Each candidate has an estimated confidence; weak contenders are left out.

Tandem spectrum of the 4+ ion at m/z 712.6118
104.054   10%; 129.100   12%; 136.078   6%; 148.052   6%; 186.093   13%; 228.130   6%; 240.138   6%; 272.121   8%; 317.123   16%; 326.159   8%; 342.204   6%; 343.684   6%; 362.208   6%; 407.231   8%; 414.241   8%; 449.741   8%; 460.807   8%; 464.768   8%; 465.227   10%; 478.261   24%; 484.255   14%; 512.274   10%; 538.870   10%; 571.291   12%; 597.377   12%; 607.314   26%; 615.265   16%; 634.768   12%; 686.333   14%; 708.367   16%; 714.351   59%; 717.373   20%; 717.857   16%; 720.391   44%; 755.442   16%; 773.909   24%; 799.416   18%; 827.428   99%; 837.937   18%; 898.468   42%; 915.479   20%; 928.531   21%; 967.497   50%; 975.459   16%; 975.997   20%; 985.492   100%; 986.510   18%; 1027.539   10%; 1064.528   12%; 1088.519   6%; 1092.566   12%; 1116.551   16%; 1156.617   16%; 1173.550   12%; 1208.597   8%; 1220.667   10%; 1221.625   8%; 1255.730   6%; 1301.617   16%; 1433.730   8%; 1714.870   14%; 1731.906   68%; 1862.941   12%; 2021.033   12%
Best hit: DDLRDVLASMGQLNVKNEELEAM(ox)IK - very high, 99%
Modified residues: oxidation on M23
Elemental formula: C119H203N33O43S2
Share of listed intensity explained: 65%
Neutral mass: 2846.418 Da
What each peak is:
104.054   10% "Imm-M"; 129.100   12% "?"; 136.078   6% "?"; 148.052   6% "?"; 186.093   13% "?"; 228.130   6% "?"; 240.138   6% "?"; 272.121   8% "?"; 317.123   16% "?"; 326.159   8% "?"; 342.204   6% "?"; 343.684   6% "?"; 362.208   6% "?"; 407.231   8% "y3"; 414.241   8% "?"; 449.741   8% "b8^2+"; 460.807   8% "?"; 464.768   8% "?"; 465.227   10% "?"; 478.261   24% "y4"; 484.255   14% "b9-18^2+"; 512.274   10% "?"; 538.870   10% "?"; 571.291   12% "?"; 597.377   12% "?"; 607.314   26% "y5"; 615.265   16% "b5"; 634.768   12% "?"; 686.333   14% "?"; 708.367   16% "parent-17^4+"; 714.351   59% "b6"; 717.373   20% "y12^2+"; 717.857   16% "?"; 720.391   44% "y6"; 755.442   16% "?"; 773.909   24% "y13^2+"; 799.416   18% "?"; 827.428   99% "b7"; 837.937   18% "y14^2+"; 898.468   42% "b8"; 915.479   20% "?"; 928.531   21% "?"; 967.497   50% "b9-18"; 975.459   16% "?"; 975.997   20% "?"; 985.492   100% "b9"; 986.510   18% "?"; 1027.539   10% "?"; 1064.528   12% "b19^2+"; 1088.519   6% "?"; 1092.566   12% "?"; 1116.551   16% "b10"; 1156.617   16% "y10-64"; 1173.550   12% "b11"; 1208.597   8% "?"; 1220.667   10% "?"; 1221.625   8% "?"; 1255.730   6% "?"; 1301.617   16% "b12"; 1433.730   8% "y12"; 1714.870   14% "y15-17"; 1731.906   68% "y15"; 1862.941   12% "y16"; 2021.033   12% "y18"

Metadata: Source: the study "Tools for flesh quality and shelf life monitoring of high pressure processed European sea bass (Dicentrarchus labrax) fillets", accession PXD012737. The material is from Dicentrarchus labrax. The study tests how high pressure processing (600 MPa, 25 °C, 5 min) affects the quality and shelf life of European sea bass fillets stored at 2 °C, compared with unprocessed control fillets. Label-free SWATH-MS proteomics was run on pooled myofibrillar and sarcoplasmic protein extracts from control and processed fillets after short-term and long-term storage. Sample details: run type: pooled QC. Protease: trypsin. Spectra were acquired on TripleTOF 5600.